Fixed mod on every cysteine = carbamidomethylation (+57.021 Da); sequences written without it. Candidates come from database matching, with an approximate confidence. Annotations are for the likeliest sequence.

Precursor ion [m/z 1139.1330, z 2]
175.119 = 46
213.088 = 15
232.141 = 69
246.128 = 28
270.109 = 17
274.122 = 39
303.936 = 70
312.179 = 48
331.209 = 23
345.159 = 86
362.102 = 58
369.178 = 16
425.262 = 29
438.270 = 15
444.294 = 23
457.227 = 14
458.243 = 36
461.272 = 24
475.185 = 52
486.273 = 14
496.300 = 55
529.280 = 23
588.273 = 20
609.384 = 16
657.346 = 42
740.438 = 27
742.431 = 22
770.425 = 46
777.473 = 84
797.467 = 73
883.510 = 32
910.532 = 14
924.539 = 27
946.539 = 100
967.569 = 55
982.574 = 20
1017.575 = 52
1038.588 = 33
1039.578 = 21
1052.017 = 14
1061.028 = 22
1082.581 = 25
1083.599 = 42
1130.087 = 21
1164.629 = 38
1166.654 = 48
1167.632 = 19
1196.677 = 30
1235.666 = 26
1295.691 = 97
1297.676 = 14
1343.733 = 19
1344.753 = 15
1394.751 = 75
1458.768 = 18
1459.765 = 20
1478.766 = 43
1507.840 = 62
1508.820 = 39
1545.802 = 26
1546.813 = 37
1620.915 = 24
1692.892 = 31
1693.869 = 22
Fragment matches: 175.119 [y1 +R], 312.179 [y2 +H], 425.262 [y3 +I], 496.300 [y4 +A], 609.384 [y5 +I], 777.473 [y7 +PA], 924.539 [y8 +F], 1038.588 [y9 +N], 1166.654 [y10 +Q], 1295.691 [y11 +E], 1394.751 [y12 +V], 1507.840 [y13 +L], 1620.915 [y14 +L], 274.122 [b2 +CI], 345.159 [b3 +A], 458.243 [b4 +L], 529.280 [b5 +A], 657.346 [b6 +Q], 770.425 [b7 +L], 883.510 [b8 +L], 982.574 [b9 +V], 246.128 [a2], 742.431 [a7]
Assignment: CIALAQLLVEQNFPAIAIHR
Posterior probability: 0.99
Modified residues: only the fixed ones; Calculated monoisotopic mass: 2276.2463 Da; Bond coverage: 17 of 19; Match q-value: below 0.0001; Residues the ladder does not order: C1-I2, P14-A15
Looks chimeric with: VGPDSQFSDFLDGLGPAQLVGR (2+), giving 232.141 [y2], 331.209 [y3], 369.178 [b4], 444.294 [y4], 740.438 [y7], 797.467 [y8], 967.569 [y10]

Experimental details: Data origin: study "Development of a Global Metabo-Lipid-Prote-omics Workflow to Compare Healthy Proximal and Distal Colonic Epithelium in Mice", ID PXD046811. Species: Mus musculus. Sample details: genotype: wild type; health: healthy. Digestion protease: trypsin. The spectra come from Q Exactive HF-X, and fragmentation was by HCD.